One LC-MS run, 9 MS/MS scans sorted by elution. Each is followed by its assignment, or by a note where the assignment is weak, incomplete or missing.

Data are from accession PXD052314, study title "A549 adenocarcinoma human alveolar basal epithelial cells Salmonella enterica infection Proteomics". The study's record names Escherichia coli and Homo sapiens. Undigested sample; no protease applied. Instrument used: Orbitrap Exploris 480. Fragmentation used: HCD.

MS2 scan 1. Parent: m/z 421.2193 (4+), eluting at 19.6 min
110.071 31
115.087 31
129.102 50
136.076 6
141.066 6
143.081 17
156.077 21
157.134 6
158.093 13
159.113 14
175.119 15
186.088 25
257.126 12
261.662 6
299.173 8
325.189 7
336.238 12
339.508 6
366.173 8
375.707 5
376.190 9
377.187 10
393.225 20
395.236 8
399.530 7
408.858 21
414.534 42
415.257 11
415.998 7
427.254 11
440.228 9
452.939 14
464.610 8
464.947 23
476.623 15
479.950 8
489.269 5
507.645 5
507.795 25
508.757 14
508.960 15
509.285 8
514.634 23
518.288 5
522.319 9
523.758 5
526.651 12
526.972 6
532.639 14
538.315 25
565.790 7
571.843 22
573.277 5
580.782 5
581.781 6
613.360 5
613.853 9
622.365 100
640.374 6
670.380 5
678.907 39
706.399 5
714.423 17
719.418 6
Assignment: KSQGYRDGPGNPLRH, possible, 60%
Observed mass: 1680.848 Da
Explained peaks:
110.071 31 H immonium
115.087 31 ?
129.102 50 ?
136.076 6 Y immonium
141.066 6 ?
143.081 17 ?
156.077 21 y1
157.134 6 ?
158.093 13 ?
159.113 14 ?
175.119 15 ?
186.088 25 ?
257.126 12 ?
261.662 6 y4++
299.173 8 ?
325.189 7 ?
336.238 12 ?
339.508 6 ?
366.173 8 ?
375.707 5 ?
376.190 9 ?
377.187 10 ?
393.225 20 ?
395.236 8 ?
399.530 7 ?
408.858 21 ?
414.534 42 ?
415.257 11 ?
415.998 7 ?
427.254 11 ?
440.228 9 ?
452.939 14 ?
464.610 8 ?
464.947 23 ?
476.623 15 ?
479.950 8 ?
489.269 5 ?
507.645 5 ?
507.795 25 ?
508.757 14 ?
508.960 15 ?
509.285 8 ?
514.634 23 ?
518.288 5 ?
522.319 9 y4
523.758 5 b10++
526.651 12 ?
526.972 6 ?
532.639 14 ?
538.315 25 ?
565.790 7 ?
571.843 22 ?
573.277 5 ?
580.782 5 b11++
581.781 6 ?
613.360 5 ?
613.853 9 ?
622.365 100 ?
640.374 6 ?
670.380 5 ?
678.907 39 ?
706.399 5 ?
714.423 17 ?
719.418 6 ?

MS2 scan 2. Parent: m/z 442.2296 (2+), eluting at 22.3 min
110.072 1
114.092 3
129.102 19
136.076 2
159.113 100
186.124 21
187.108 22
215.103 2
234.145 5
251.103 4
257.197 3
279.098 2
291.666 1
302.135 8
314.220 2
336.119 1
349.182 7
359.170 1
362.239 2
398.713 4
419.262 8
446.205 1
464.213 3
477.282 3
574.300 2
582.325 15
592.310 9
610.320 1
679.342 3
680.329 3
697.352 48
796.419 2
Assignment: SVDYGKKS, confident, 98%
Elemental formula: C38H62N10O14 | Calculated mass: 882.4447 Da | Precursor mass error: -0.1 ppm | Observed mass: 882.445 Da
Explained peaks:
110.072 1 ?
114.092 3 ?
129.102 19 ?
136.076 2 Y immonium
159.113 100 a2
186.124 21 internal GK
187.108 22 b2
215.103 2 internal VD
234.145 5 y2
251.103 4 internal DY-CO
257.197 3 internal KK
279.098 2 internal DY
291.666 1 y5++
302.135 8 b3
314.220 2 internal GKK
336.119 1 internal DYG
349.182 7 y6++
359.170 1 ?
362.239 2 y3
398.713 4 y7++
419.262 8 y4
446.205 1 ?
464.213 3 internal DYGK
477.282 3 internal YGKK
574.300 2 ?
582.325 15 y5
592.310 9 ?
610.320 1 ?
679.342 3 y6-H2O
680.329 3 y6-NH3
697.352 48 y6
796.419 2 y7

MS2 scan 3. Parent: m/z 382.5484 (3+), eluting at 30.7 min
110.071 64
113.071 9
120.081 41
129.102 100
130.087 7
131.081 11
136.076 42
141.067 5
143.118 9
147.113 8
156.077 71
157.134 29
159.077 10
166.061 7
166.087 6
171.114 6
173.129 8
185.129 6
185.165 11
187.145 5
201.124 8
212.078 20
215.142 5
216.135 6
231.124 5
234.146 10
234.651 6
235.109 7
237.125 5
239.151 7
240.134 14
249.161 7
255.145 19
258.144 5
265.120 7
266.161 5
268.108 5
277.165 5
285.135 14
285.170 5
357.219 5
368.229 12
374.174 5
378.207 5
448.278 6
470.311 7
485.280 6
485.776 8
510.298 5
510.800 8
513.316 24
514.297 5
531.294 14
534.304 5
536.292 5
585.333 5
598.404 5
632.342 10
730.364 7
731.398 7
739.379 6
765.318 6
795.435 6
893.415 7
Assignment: GTQKVTYLVH, confident, 99%
Elemental formula: C52H84N14O15 | Calculated mass: 1144.6241 Da | Precursor mass error: -0.6 ppm | Observed mass: 1144.623 Da
Explained peaks:
110.071 64 H immonium
113.071 9 ?
120.081 41 ?
129.102 100 ?
130.087 7 ?
131.081 11 a2
136.076 42 Y immonium
141.067 5 b2-H2O
143.118 9 ?
147.113 8 ?
156.077 71 y1
157.134 29 ?
159.077 10 b2
166.061 7 ?
166.087 6 ?
171.114 6 ?
173.129 8 ?
185.129 6 ?
185.165 11 ?
187.145 5 ?
201.124 8 ?
212.078 20 ?
215.142 5 ?
216.135 6 ?
231.124 5 ?
234.146 10 ?
234.651 6 ?
235.109 7 ?
237.125 5 ?
239.151 7 ?
240.134 14 ?
249.161 7 ?
255.145 19 y2
258.144 5 ?
265.120 7 ?
266.161 5 ?
268.108 5 ?
277.165 5 ?
285.135 14 ?
285.170 5 ?
357.219 5 ?
368.229 12 y3
374.174 5 ?
378.207 5 ?
448.278 6 ?
470.311 7 ?
485.280 6 y8-H2O++
485.776 8 y8-NH3++
510.298 5 ?
510.800 8 ?
513.316 24 ?
514.297 5 b5
531.294 14 y4
534.304 5 ?
536.292 5 y9-NH3++
585.333 5 ?
598.404 5 ?
632.342 10 y5
730.364 7 ?
731.398 7 y6
739.379 6 ?
765.318 6 ?
795.435 6 ?
893.415 7 ?

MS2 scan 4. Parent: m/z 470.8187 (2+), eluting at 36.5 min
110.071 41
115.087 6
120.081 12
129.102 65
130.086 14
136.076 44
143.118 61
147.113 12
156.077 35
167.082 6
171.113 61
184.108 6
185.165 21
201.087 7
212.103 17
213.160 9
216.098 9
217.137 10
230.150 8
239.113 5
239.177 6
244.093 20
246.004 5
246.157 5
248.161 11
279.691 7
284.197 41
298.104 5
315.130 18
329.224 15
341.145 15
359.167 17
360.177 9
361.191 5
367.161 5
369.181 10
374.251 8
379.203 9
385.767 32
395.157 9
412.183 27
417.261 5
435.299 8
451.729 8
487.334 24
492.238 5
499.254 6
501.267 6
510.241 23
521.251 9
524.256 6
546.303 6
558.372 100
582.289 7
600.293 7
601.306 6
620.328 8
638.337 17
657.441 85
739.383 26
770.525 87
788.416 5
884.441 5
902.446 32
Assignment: AVLVALKRA, confident, 98%
Elemental formula: C43H81N13O10 | Calculated mass: 939.6229 Da | Precursor mass error: -0.1 ppm | Observed mass: 939.623 Da
Explained peaks:
110.071 41 ?
115.087 6 ?
120.081 12 ?
129.102 65 ?
130.086 14 ?
136.076 44 ?
143.118 61 a2
147.113 12 ?
156.077 35 ?
167.082 6 ?
171.113 61 b2
184.108 6 ?
185.165 21 internal VL-CO
201.087 7 ?
212.103 17 ?
213.160 9 internal VL
216.098 9 ?
217.137 10 ?
230.150 8 ?
239.113 5 ?
239.177 6 ?
244.093 20 ?
246.004 5 ?
246.157 5 y2
248.161 11 ?
279.691 7 y5++
284.197 41 b3
298.104 5 ?
315.130 18 ?
329.224 15 y6++
341.145 15 ?
359.167 17 ?
360.177 9 ?
361.191 5 ?
367.161 5 ?
369.181 10 ?
374.251 8 y3
379.203 9 ?
385.767 32 y7++
395.157 9 ?
412.183 27 ?
417.261 5 ?
435.299 8 y8++
451.729 8 ?
487.334 24 y4
492.238 5 ?
499.254 6 ?
501.267 6 ?
510.241 23 ?
521.251 9 ?
524.256 6 ?
546.303 6 ?
558.372 100 y5
582.289 7 ?
600.293 7 ?
601.306 6 ?
620.328 8 ?
638.337 17 ?
657.441 85 y6
739.383 26 ?
770.525 87 y7
788.416 5 ?
884.441 5 ?
902.446 32 ?
Apparently also in the isolation window: PNEAVYTKMMTK (3+, m/z 471.57): 147.113 (y1), 212.103 (b2), 248.161 (y2), 341.145 (b3), 379.203 (y3), 412.183 (b4), 510.241 (y4), 638.337 (y5), 739.383 (y6), 902.446 (y7)

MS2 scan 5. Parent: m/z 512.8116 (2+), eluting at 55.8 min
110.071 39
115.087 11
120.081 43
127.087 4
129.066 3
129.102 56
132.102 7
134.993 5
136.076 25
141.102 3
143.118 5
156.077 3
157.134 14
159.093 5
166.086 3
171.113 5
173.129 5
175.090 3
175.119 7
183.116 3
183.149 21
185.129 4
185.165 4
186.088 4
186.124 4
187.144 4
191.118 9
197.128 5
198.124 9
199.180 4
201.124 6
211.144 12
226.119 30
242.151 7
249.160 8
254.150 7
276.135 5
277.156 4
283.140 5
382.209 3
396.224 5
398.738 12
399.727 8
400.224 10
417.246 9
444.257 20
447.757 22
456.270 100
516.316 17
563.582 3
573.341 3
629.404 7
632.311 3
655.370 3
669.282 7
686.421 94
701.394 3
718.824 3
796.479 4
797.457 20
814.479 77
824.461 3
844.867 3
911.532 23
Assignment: LPQGIVREL, confident, 99%
Elemental formula: C46H81N13O13 | Calculated mass: 1023.6077 Da | Precursor mass error: +0.9 ppm | Observed mass: 1023.609 Da
Explained peaks:
110.071 39 ?
115.087 11 ?
120.081 43 ?
127.087 4 ?
129.066 3 ?
129.102 56 ?
132.102 7 y1
134.993 5 ?
136.076 25 ?
141.102 3 ?
143.118 5 internal GI-CO
156.077 3 ?
157.134 14 ?
159.093 5 ?
166.086 3 ?
171.113 5 internal GI
173.129 5 ?
175.090 3 ?
175.119 7 ?
183.116 3 ?
183.149 21 a2
185.129 4 ?
185.165 4 ?
186.088 4 internal QG
186.124 4 ?
187.144 4 ?
191.118 9 ?
197.128 5 ?
198.124 9 internal PQ-CO
199.180 4 ?
201.124 6 ?
211.144 12 b2
226.119 30 internal PQ
242.151 7 ?
249.160 8 ?
254.150 7 ?
276.135 5 ?
277.156 4 ?
283.140 5 internal PQG
382.209 3 ?
396.224 5 b4
398.738 12 y7-H2O++
399.727 8 ?
400.224 10 y3-NH3
417.246 9 y3
444.257 20 ?
447.757 22 y8-NH3++
456.270 100 y8++
516.316 17 y4
563.582 3 ?
573.341 3 ?
629.404 7 y5
632.311 3 ?
655.370 3 ?
669.282 7 ?
686.421 94 y6
701.394 3 ?
718.824 3 ?
796.479 4 ?
797.457 20 y7-NH3
814.479 77 y7
824.461 3 ?
844.867 3 ?
911.532 23 y8

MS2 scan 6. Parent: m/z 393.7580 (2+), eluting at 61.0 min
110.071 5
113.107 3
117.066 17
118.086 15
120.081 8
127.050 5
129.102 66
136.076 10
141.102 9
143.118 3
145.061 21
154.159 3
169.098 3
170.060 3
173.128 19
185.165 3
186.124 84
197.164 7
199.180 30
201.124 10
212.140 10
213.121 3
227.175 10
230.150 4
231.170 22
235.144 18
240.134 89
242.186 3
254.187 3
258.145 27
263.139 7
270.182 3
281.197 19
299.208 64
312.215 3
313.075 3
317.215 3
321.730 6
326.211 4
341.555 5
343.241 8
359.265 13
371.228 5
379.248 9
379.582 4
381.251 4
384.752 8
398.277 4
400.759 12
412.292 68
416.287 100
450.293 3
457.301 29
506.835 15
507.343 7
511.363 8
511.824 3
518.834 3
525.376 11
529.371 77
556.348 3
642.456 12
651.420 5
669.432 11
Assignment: GSLLGKLV, probable, 95%
Elemental formula: C36H67N9O10 | Calculated mass: 785.5011 Da | Precursor mass error: +0.5 ppm | Observed mass: 785.501 Da
Explained peaks:
110.071 5 ?
113.107 3 ?
117.066 17 a2
118.086 15 y1
120.081 8 ?
127.050 5 b2-H2O
129.102 66 ?
136.076 10 ?
141.102 9 ?
143.118 3 ?
145.061 21 b2
154.159 3 ?
169.098 3 ?
170.060 3 ?
173.128 19 internal SL-CO
185.165 3 ?
186.124 84 internal GK
197.164 7 ?
199.180 30 internal LL-CO
201.124 10 internal SL
212.140 10 ?
213.121 3 ?
227.175 10 internal LL
230.150 4 a3
231.170 22 y2
235.144 18 ?
240.134 89 b3-H2O
242.186 3 internal KL
254.187 3 ?
258.145 27 b3
263.139 7 ?
270.182 3 ?
281.197 19 ?
299.208 64 internal LGK
312.215 3 ?
313.075 3 ?
317.215 3 ?
321.730 6 y6++
326.211 4 b7-H2O++
341.555 5 ?
343.241 8 ?
359.265 13 y3
371.228 5 b4
379.248 9 ?
379.582 4 ?
381.251 4 ?
384.752 8 p-H2O++
398.277 4 y4-H2O
400.759 12 ?
412.292 68 internal LLGK
416.287 100 y4
450.293 3 ?
457.301 29 ?
506.835 15 ?
507.343 7 ?
511.363 8 ?
511.824 3 ?
518.834 3 ?
525.376 11 ?
529.371 77 y5
556.348 3 b6
642.456 12 y6
651.420 5 b7-H2O
669.432 11 b7

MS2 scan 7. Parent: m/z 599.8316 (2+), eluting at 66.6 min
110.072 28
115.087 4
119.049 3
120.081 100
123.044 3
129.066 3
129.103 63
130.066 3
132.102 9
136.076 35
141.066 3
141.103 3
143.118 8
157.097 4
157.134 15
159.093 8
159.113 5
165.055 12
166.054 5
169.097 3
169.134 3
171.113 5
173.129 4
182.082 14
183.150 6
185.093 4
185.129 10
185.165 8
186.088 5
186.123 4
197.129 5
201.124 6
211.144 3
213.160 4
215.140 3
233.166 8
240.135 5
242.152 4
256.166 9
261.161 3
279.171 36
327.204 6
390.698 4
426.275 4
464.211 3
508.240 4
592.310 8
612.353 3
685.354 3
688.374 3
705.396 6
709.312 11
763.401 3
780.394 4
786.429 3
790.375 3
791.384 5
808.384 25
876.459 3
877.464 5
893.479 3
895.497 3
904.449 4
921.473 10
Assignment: unassigned
Observed mass: 1197.649 Da

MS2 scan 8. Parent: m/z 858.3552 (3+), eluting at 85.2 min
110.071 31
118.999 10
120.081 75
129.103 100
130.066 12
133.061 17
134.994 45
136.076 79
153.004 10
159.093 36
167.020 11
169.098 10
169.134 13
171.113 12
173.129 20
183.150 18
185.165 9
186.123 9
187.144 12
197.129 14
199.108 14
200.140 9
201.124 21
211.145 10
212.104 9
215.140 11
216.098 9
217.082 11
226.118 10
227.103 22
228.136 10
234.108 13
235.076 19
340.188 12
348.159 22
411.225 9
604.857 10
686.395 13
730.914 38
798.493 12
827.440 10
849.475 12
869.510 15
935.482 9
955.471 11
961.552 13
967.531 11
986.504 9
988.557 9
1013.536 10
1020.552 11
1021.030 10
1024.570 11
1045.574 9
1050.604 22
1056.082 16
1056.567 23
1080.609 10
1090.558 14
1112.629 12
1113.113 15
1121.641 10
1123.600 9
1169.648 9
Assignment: no confident match
Observed mass: 2572.044 Da

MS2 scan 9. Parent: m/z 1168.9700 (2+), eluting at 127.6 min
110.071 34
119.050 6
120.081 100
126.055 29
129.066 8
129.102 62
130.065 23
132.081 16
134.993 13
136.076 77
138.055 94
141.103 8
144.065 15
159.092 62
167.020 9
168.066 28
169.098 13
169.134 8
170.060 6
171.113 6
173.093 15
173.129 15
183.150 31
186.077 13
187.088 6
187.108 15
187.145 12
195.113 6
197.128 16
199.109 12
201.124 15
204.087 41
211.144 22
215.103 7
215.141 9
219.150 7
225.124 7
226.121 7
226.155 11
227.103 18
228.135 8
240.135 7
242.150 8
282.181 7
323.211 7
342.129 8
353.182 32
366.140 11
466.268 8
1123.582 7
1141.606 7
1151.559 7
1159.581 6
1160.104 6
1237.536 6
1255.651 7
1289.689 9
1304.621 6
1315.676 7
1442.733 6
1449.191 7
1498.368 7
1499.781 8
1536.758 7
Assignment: unidentified
Observed mass: 2335.925 Da